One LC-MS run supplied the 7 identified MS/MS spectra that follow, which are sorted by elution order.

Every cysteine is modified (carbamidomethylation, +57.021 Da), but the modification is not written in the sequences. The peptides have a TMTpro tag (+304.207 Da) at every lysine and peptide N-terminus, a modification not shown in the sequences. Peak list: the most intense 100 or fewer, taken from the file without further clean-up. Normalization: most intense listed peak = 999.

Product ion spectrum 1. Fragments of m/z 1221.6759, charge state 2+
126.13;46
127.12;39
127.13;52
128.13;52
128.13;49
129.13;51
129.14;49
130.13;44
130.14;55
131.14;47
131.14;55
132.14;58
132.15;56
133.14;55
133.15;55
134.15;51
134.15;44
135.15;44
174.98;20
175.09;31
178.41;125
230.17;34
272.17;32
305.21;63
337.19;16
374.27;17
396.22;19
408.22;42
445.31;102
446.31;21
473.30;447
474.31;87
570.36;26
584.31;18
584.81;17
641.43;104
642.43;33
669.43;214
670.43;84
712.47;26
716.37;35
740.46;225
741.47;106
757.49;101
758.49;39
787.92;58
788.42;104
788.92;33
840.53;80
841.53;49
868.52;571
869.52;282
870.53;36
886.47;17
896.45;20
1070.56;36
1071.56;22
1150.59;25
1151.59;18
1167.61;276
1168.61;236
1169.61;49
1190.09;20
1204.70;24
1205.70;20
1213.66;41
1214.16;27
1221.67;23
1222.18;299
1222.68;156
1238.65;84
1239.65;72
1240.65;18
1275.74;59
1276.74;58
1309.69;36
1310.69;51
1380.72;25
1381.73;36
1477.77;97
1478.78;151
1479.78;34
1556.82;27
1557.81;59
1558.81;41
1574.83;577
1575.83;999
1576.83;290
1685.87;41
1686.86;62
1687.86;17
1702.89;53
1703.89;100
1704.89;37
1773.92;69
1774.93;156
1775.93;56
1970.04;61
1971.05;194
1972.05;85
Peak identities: [(272.17, "y(2) +PR"), (716.37, "y(8)"), (886.47, "y(10) +AV"), (1070.56, "y(12) +PS"), (1167.61, "y(13) +P"), (584.31, "y(13) 2+"), (1238.65, "y(14) +A"), (1309.69, "y(15) +A"), (1380.72, "y(16) +A"), (1477.77, "y(17) +P"), (1574.83, "y(18) +P"), (787.92, "y(18) 2+"), (1702.89, "y(19) +Q"), (1773.92, "y(20) +A"), (1970.04, "y(22) +PV"), (473.30, "b(2) +PA"), (570.36, "b(3) +P"), (669.43, "b(4) +V"), (740.46, "b(5) +A"), (868.52, "b(6) +Q"), (1204.70, "b(10)"), (1275.74, "b(11) +A"), (1150.59, "y(13)-NH3"), (1556.82, "y(18)-H2O"), (1557.81, "y(18)-NH3"), (1685.87, "y(19)-NH3"), (374.27, "a(1)"), (445.31, "a(2)"), (641.43, "a(4)"), (712.47, "a(5)"), (840.53, "a(6)"), (1221.67, "parent 2+"), (337.19, "int PPAA"), (396.22, "int PVAQ"), (408.22, "int PPAAA"), (305.21, "intact tag"), (126.13, "tag reporter"), (127.12, "tag reporter"), (127.13, "tag reporter"), (128.13, "tag reporter"), (128.13, "tag reporter"), (129.13, "tag reporter"), (129.14, "tag reporter"), (130.13, "tag reporter"), (130.14, "tag reporter"), (131.14, "tag reporter"), (131.14, "tag reporter"), (132.14, "tag reporter"), (132.15, "tag reporter"), (133.14, "tag reporter"), (133.15, "tag reporter"), (134.15, "tag reporter"), (134.15, "tag reporter"), (135.15, "tag reporter"), (446.31, "a(2) isotope"), (474.31, "b(2) isotope"), (584.81, "y(13) 2+ isotope"), (642.43, "a(4) isotope"), (670.43, "b(4) isotope"), (741.47, "b(5) isotope"), (788.42, "y(18) 2+ isotope"), (788.92, "y(18) 2+ 2nd isotope"), (841.53, "a(6) isotope"), (869.52, "b(6) isotope"), (870.53, "b(6) 2nd isotope"), (1071.56, "y(12) isotope"), (1151.59, "y(13)-NH3 isotope"), (1168.61, "y(13) isotope"), (1169.61, "y(13) 2nd isotope"), (1205.70, "b(10) isotope"), (1239.65, "y(14) isotope"), (1240.65, "y(14) 2nd isotope"), (1276.74, "b(11) isotope"), (1310.69, "y(15) isotope"), (1381.73, "y(16) isotope"), (1478.78, "y(17) isotope"), (1479.78, "y(17) 2nd isotope"), (1558.81, "y(18)-NH3 isotope"), (1575.83, "y(18) isotope"), (1576.83, "y(18) 2nd isotope"), (1686.86, "y(19)-NH3 isotope"), (1687.86, "y(19)-NH3 2nd isotope"), (1703.89, "y(19) isotope"), (1704.89, "y(19) 2nd isotope")]
Candidate sequences:
1) PAPVAQPPAAAPPSAVGSSAAAPR, probability 0.99
Chemical formula: C102[13C]7H177N29[15N]2O32 | Precursor error: +0.9 ppm

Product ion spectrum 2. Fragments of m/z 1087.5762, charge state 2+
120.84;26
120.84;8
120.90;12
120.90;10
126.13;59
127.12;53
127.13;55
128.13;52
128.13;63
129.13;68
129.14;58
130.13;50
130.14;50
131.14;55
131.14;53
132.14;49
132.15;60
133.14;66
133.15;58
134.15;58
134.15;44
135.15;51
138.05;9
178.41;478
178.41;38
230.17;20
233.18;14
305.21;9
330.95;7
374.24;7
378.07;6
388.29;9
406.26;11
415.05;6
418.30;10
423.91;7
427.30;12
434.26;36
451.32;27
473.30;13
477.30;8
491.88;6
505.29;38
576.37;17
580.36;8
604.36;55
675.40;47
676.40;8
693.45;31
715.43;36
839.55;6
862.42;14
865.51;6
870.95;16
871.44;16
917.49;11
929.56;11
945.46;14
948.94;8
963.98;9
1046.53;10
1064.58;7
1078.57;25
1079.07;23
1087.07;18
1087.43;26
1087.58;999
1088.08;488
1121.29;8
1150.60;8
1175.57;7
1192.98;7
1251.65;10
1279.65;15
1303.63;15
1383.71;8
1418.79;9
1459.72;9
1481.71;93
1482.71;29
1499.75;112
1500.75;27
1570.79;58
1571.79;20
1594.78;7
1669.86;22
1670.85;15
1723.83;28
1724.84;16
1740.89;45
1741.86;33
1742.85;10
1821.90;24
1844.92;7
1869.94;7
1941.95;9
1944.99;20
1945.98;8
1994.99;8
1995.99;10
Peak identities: [(451.32, "y(1) +K"), (580.36, "y(2) +E"), (693.45, "y(3) +L"), (917.49, "y(5) +SD(+21.98)"), (1046.53, "y(6) +E"), (1175.57, "y(7) +E"), (1303.63, "y(8) +Q"), (1499.75, "y(10) +PV"), (1570.79, "y(11) +A"), (1669.86, "y(12) +V"), (1740.89, "y(13) +A"), (870.95, "y(13) 2+"), (434.26, "b(1) +E"), (505.29, "b(2) +A"), (604.36, "b(3) +V"), (675.40, "b(4) +A"), (1481.71, "b(11)"), (1594.78, "b(12) +L"), (1723.83, "b(13) +E"), (406.26, "a(1)"), (477.30, "a(2)"), (576.37, "a(3)"), (1078.57, "parent-H2O 2+"), (1087.58, "parent 2+"), (305.21, "intact tag"), (126.13, "tag reporter"), (127.12, "tag reporter"), (127.13, "tag reporter"), (128.13, "tag reporter"), (128.13, "tag reporter"), (129.13, "tag reporter"), (129.14, "tag reporter"), (130.13, "tag reporter"), (130.14, "tag reporter"), (131.14, "tag reporter"), (131.14, "tag reporter"), (132.14, "tag reporter"), (132.15, "tag reporter"), (133.14, "tag reporter"), (133.15, "tag reporter"), (134.15, "tag reporter"), (134.15, "tag reporter"), (135.15, "tag reporter"), (676.40, "b(4) isotope"), (871.44, "y(13) 2+ isotope"), (1079.07, "parent-H2O 2+ isotope"), (1088.08, "parent 2+ isotope"), (1482.71, "b(11) isotope"), (1500.75, "y(10) isotope"), (1571.79, "y(11) isotope"), (1670.85, "y(12) isotope"), (1724.84, "b(13) isotope")]
Candidate sequences:
1) EAVAPVQEESDLEK, carrying a sodium ion in place of a proton (+21.982 Da) at an undetermined site, probability 0.90
From protein: Cytoplasmic dynein 1 intermediate chain 2 (DYNC1I2, Q13409)

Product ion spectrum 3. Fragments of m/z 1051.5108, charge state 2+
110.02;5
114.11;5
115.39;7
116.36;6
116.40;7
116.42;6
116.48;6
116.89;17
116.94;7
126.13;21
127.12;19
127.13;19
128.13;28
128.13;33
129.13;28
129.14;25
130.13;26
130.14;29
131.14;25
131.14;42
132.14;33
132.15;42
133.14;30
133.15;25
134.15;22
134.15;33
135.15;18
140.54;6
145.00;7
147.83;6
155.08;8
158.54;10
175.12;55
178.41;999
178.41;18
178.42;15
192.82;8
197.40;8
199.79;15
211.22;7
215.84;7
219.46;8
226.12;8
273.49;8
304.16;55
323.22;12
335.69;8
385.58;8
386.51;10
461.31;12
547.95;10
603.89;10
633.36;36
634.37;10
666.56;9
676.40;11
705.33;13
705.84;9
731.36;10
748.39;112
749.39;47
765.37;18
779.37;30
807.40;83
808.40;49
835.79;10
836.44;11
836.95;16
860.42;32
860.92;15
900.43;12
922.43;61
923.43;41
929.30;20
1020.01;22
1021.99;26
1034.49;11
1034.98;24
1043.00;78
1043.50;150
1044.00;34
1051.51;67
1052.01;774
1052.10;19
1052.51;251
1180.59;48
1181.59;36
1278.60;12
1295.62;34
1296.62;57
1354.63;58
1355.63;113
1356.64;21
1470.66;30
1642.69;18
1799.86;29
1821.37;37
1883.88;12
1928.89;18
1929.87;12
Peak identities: [(175.12, "y(1) +R"), (304.16, "y(2) +E"), (807.40, "y(6)"), (922.43, "y(7) +D"), (1354.63, "y(11)"), (461.31, "b(1) +R"), (633.36, "b(3) +GD"), (748.39, "b(4) +D"), (1180.59, "b(8)"), (1295.62, "b(9) +D"), (705.33, "b(10) 2+ +N"), (731.36, "b(4)-NH3"), (1043.00, "parent-NH3 2+"), (1051.51, "parent 2+"), (126.13, "tag reporter"), (127.12, "tag reporter"), (127.13, "tag reporter"), (128.13, "tag reporter"), (128.13, "tag reporter"), (129.13, "tag reporter"), (129.14, "tag reporter"), (130.13, "tag reporter"), (130.14, "tag reporter"), (131.14, "tag reporter"), (131.14, "tag reporter"), (132.14, "tag reporter"), (132.15, "tag reporter"), (133.14, "tag reporter"), (133.15, "tag reporter"), (134.15, "tag reporter"), (134.15, "tag reporter"), (135.15, "tag reporter"), (634.37, "b(3) isotope"), (705.84, "b(10) 2+ isotope"), (749.39, "b(4) isotope"), (808.40, "y(6) isotope"), (923.43, "y(7) isotope"), (1043.50, "parent-NH3 2+ isotope"), (1044.00, "parent-NH3 2+ 2nd isotope"), (1181.59, "b(8) isotope")]
Candidate sequences:
1) RGDDGIFDDNFIEER, probability 0.99
Chemical formula: C84[13C]7H137N23[15N]2O32 | Precursor error: +1.6 ppm | From protein: Sorting nexin-3 (SNX3, O60493) | Termini: one end was not made by the enzyme

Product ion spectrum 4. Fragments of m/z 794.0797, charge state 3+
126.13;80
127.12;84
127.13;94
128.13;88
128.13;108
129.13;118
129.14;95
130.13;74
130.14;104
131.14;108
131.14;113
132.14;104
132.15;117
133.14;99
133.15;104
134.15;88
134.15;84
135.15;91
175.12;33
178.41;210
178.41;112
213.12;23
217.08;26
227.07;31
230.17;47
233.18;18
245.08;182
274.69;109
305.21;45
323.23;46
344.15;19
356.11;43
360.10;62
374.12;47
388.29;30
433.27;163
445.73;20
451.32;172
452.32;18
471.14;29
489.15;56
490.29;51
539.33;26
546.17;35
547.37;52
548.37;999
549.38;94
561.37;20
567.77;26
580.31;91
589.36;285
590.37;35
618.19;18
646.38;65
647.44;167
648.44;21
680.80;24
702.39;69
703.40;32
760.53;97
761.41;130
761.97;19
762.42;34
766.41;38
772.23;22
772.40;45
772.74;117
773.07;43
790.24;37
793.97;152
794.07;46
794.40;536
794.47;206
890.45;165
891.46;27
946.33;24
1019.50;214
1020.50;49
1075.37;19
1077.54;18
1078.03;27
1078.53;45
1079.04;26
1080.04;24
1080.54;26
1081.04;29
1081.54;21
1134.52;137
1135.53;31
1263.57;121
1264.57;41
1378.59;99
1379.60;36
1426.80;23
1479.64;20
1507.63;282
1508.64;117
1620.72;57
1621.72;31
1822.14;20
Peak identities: [(451.32, "y(1) +K"), (548.37, "y(2) +P"), (274.69, "y(2) 2+"), (647.44, "y(3) +V"), (760.53, "y(4) +I"), (433.27, "b(1) +Q"), (490.29, "b(2) +G"), (589.36, "b(3) +V"), (646.38, "b(4) +G"), (761.41, "b(5) +D"), (890.45, "b(6) +E"), (1019.50, "b(7) +E"), (1134.52, "b(8) +D"), (1263.57, "b(9) +E"), (1378.59, "b(10) +D"), (1507.63, "b(11) +E"), (1620.72, "b(12) +I"), (561.37, "a(3)"), (1479.64, "a(11)"), (217.08, "int DE-CO"), (227.07, "int DE-H2O"), (245.08, "int DE"), (356.11, "int DEE-H2O"), (360.10, "int DED"), (374.12, "int DEE"), (489.15, "int DEED"), (305.21, "intact tag"), (126.13, "tag reporter"), (127.12, "tag reporter"), (127.13, "tag reporter"), (128.13, "tag reporter"), (128.13, "tag reporter"), (129.13, "tag reporter"), (129.14, "tag reporter"), (130.13, "tag reporter"), (130.14, "tag reporter"), (131.14, "tag reporter"), (131.14, "tag reporter"), (132.14, "tag reporter"), (132.15, "tag reporter"), (133.14, "tag reporter"), (133.15, "tag reporter"), (134.15, "tag reporter"), (134.15, "tag reporter"), (135.15, "tag reporter"), (452.32, "y(1) isotope"), (549.38, "y(2) isotope"), (590.37, "b(3) isotope"), (648.44, "y(3) isotope"), (762.42, "b(5) isotope"), (891.46, "b(6) isotope"), (1020.50, "b(7) isotope"), (1135.53, "b(8) isotope"), (1264.57, "b(9) isotope"), (1379.60, "b(10) isotope"), (1508.64, "b(11) isotope"), (1621.72, "b(12) isotope")]
Candidate sequences:
1) QGVGDEEDEDEIIVPK, probability 0.90
Chemical formula: C90[13C]14H168N20[15N]4O38 | Precursor error: -5.4 ppm | From protein: CD2 antigen cytoplasmic tail-binding protein 2 (CD2BP2, O95400) | Termini: one end was not made by the enzyme

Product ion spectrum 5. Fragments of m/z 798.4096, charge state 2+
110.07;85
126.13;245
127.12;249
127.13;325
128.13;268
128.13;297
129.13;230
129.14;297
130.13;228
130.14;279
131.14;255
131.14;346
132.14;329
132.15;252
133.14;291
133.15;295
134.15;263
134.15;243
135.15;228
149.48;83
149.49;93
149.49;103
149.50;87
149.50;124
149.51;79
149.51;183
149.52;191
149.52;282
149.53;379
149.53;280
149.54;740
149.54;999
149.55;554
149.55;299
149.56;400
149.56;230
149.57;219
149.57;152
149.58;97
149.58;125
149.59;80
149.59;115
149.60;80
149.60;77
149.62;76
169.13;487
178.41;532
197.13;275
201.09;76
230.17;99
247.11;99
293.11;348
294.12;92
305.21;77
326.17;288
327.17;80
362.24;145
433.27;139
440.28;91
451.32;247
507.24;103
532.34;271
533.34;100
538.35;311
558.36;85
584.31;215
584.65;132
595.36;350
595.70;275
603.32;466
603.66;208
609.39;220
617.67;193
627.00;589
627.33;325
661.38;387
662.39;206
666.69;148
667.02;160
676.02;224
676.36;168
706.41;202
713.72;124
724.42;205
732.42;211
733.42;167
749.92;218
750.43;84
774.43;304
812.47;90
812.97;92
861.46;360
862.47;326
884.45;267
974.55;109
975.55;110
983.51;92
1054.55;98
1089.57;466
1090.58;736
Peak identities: [(507.24, "y(4)"), (362.24, "b(1) +G"), (433.27, "b(2) +A"), (532.34, "b(3) +V"), (661.38, "b(4) +E"), (732.42, "b(5) +A"), (861.46, "b(6) +E"), (974.55, "b(7) +L"), (1089.57, "b(8) +D"), (293.11, "y(2)-H2O"), (305.21, "intact tag"), (126.13, "tag reporter"), (127.12, "tag reporter"), (127.13, "tag reporter"), (128.13, "tag reporter"), (128.13, "tag reporter"), (129.13, "tag reporter"), (129.14, "tag reporter"), (130.13, "tag reporter"), (130.14, "tag reporter"), (131.14, "tag reporter"), (131.14, "tag reporter"), (132.14, "tag reporter"), (132.15, "tag reporter"), (133.14, "tag reporter"), (133.15, "tag reporter"), (134.15, "tag reporter"), (134.15, "tag reporter"), (135.15, "tag reporter"), (294.12, "y(2)-H2O isotope"), (533.34, "b(3) isotope"), (662.39, "b(4) isotope"), (733.42, "b(5) isotope"), (862.47, "b(6) isotope"), (975.55, "b(7) isotope")]
Candidate sequences:
1) GAVEAELDPVEY, probability 0.90
Chemical formula: C65[13C]7H111N13[15N]2O25 | Precursor error: -0.3 ppm | From protein: Ribonuclease P protein subunit p20 (POP7, O75817) | Termini: one end was not made by the enzyme

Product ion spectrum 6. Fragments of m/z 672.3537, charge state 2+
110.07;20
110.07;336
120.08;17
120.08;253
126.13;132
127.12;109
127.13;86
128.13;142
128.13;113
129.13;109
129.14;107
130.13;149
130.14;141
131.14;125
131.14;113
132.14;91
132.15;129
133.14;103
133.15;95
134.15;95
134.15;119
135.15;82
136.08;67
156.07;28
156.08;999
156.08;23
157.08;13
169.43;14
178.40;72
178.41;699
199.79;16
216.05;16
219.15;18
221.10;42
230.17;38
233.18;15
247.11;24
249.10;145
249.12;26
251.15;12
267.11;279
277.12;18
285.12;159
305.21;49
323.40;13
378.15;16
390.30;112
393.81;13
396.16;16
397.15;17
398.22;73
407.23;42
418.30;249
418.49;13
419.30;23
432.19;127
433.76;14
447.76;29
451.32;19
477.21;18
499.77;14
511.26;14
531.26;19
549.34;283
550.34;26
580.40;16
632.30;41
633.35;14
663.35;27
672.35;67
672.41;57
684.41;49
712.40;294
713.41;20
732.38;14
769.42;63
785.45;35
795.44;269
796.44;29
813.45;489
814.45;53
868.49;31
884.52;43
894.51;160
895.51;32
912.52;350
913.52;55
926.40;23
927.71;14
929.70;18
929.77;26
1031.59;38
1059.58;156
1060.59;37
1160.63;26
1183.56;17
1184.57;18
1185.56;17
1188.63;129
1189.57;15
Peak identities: [(156.08, "y(1) +H"), (285.12, "y(2) +E"), (432.19, "y(3) +F"), (531.26, "y(4) +V"), (632.30, "y(5) +T"), (926.40, "y(7) +MY"), (418.30, "b(1) +I"), (549.34, "b(2) +M"), (712.40, "b(3) +Y"), (813.45, "b(4) +T"), (912.52, "b(5) +V"), (1059.58, "b(6) +F"), (1188.63, "b(7) +E"), (267.11, "y(2)-H2O"), (795.44, "b(4)-H2O"), (894.51, "b(5)-H2O"), (390.30, "a(1)"), (684.41, "a(3)"), (785.45, "a(4)"), (884.52, "a(5)"), (1031.59, "a(6)"), (1160.63, "a(7)"), (663.35, "parent-H2O 2+"), (672.35, "parent 2+"), (249.12, "int FE-CO"), (277.12, "int FE"), (378.15, "int MYT-H2O"), (396.16, "int MYT"), (511.26, "int YTVF"), (110.07, "Imm-H"), (120.08, "Imm-F"), (136.08, "Imm-Y"), (305.21, "intact tag"), (126.13, "tag reporter"), (127.12, "tag reporter"), (127.13, "tag reporter"), (128.13, "tag reporter"), (128.13, "tag reporter"), (129.13, "tag reporter"), (129.14, "tag reporter"), (130.13, "tag reporter"), (130.14, "tag reporter"), (131.14, "tag reporter"), (131.14, "tag reporter"), (132.14, "tag reporter"), (132.15, "tag reporter"), (133.14, "tag reporter"), (133.15, "tag reporter"), (134.15, "tag reporter"), (134.15, "tag reporter"), (135.15, "tag reporter"), (157.08, "y(1) isotope"), (419.30, "b(1) isotope"), (550.34, "b(2) isotope"), (713.41, "b(3) isotope"), (796.44, "b(4)-H2O isotope"), (814.45, "b(4) isotope"), (895.51, "b(5)-H2O isotope"), (913.52, "b(5) isotope"), (1060.59, "b(6) isotope")]
Candidate sequences:
1) IMYTVFEH, probability 0.99
Chemical formula: C57[13C]7H95N11[15N]2O16S | Precursor error: +0.9 ppm | From protein: Glycine--tRNA ligase (GARS1, P41250) | Termini: one end was not made by the enzyme

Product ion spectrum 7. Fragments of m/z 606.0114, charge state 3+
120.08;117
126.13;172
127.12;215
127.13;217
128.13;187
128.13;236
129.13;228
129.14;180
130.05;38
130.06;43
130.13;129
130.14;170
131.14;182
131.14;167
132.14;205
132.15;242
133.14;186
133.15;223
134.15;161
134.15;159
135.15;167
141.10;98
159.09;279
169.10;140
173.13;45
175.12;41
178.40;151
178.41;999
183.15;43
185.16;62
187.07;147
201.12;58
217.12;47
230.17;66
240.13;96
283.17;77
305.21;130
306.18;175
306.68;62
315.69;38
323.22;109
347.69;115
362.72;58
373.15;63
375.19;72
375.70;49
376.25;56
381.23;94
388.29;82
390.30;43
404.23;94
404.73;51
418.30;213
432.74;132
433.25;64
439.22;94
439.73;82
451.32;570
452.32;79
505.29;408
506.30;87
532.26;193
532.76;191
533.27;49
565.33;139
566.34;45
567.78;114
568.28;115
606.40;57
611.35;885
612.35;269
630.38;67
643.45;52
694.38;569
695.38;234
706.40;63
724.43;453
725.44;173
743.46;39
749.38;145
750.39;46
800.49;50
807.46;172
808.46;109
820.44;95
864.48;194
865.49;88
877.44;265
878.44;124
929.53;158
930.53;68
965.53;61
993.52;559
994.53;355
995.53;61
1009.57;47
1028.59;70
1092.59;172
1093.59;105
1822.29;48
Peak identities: [(451.32, "y(1) +K"), (611.35, "y(2) +C"), (306.18, "y(2) 2+"), (724.43, "y(3) +I"), (362.72, "y(3) 2+"), (1009.57, "y(6) +GEV"), (418.30, "b(1) +L"), (565.33, "b(2) +M(+15.99)"), (694.38, "b(3) +E"), (807.46, "b(4) +L"), (864.48, "b(5) +G"), (993.52, "b(6) +E"), (1092.59, "b(7) +V"), (630.38, "b(3)-CH4SO"), (743.46, "b(4)-CH4SO"), (800.49, "b(5)-CH4SO"), (929.53, "b(6)-CH4SO"), (1028.59, "b(7)-CH4SO"), (390.30, "a(1)"), (965.53, "a(6)"), (187.07, "int GE"), (305.21, "intact tag"), (126.13, "tag reporter"), (127.12, "tag reporter"), (127.13, "tag reporter"), (128.13, "tag reporter"), (128.13, "tag reporter"), (129.13, "tag reporter"), (129.14, "tag reporter"), (130.13, "tag reporter"), (130.14, "tag reporter"), (131.14, "tag reporter"), (131.14, "tag reporter"), (132.14, "tag reporter"), (132.15, "tag reporter"), (133.14, "tag reporter"), (133.15, "tag reporter"), (134.15, "tag reporter"), (134.15, "tag reporter"), (135.15, "tag reporter"), (306.68, "y(2) 2+ isotope"), (452.32, "y(1) isotope"), (566.34, "b(2) isotope"), (612.35, "y(2) isotope"), (695.38, "b(3) isotope"), (725.44, "y(3) isotope"), (808.46, "b(4) isotope"), (865.49, "b(5) isotope"), (930.53, "b(6)-CH4SO isotope"), (994.53, "b(6) isotope"), (995.53, "b(6) 2nd isotope"), (1093.59, "b(7) isotope")]
Candidate sequences:
1) LM(+15.99)ELGEVICK, probability 0.99
Chemical formula: C67[13C]14H140N14[15N]4O23S2 | Precursor error: -0.4 ppm | From protein: HEAT repeat-containing protein 6 (HEATR6, Q6AI08) | Termini: one end was not made by the enzyme

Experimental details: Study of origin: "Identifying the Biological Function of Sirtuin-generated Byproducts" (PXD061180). The biological material was derived from Homo sapiens. Digest: trypsin. The peptide ions were fragmented by HCD; the mass spectrometer was Orbitrap Fusion Lumos.